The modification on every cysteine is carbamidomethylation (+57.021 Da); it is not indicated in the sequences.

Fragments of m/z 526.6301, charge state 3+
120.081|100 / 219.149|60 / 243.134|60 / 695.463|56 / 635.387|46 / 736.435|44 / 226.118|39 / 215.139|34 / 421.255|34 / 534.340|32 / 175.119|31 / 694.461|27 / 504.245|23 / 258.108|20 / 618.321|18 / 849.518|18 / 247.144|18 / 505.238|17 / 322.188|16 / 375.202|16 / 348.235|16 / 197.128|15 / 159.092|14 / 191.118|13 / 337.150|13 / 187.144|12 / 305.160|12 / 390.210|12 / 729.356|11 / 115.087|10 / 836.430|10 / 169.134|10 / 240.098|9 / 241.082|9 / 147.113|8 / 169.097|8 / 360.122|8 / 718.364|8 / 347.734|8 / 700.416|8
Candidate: FVQEPQLTTLVFR [almost certain]
Modified residues: none
Molecular formula: C74H116N18O20
Calculated monoisotopic mass: 1576.8613 Da
Error: +4.5 ppm
Intensity explained: 64%
Cleavages seen: 10 of 12
Source protein: L-2,4-diaminobutyrate decarboxylase (VSAL_I0134, B6EP92)
Location: 422-434
Taxon: Aliivibrio salmonicida
Measured neutral mass: 1576.868 Da
Residues whose order the peaks leave open: F1-V2, P5-Q6
Interpreted peaks:
ion	m/z
y1 +R	175.119
y2 +F	322.188
y3 +V	421.255
y4 +L	534.340
y5 +T	635.387
y6 +T	736.435
y7 +L	849.518
b2 +FV	247.144
b3 +Q	375.202
b4 +E	504.245
b6 +PQ	729.356
y2-NH3	305.160
a2	219.149
LT-CO internal	187.144
LT-H2O internal	197.128
LT internal	215.139
PQ internal	226.118
QE-H2O internal	240.098
QE internal	258.108
imm F	120.081

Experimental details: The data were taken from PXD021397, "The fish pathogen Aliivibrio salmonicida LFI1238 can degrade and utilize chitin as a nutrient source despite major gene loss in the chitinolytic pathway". The origin of the sample is Aliivibrio salmonicida LFI1238. Sample details: strain: LFI1238; medium: minimal medium with 1% beta-chitin as sole carbon source; time: mid-exponential phase. Digestion: trypsin. Acquisition details: instrument Q Exactive, fragmentation HCD.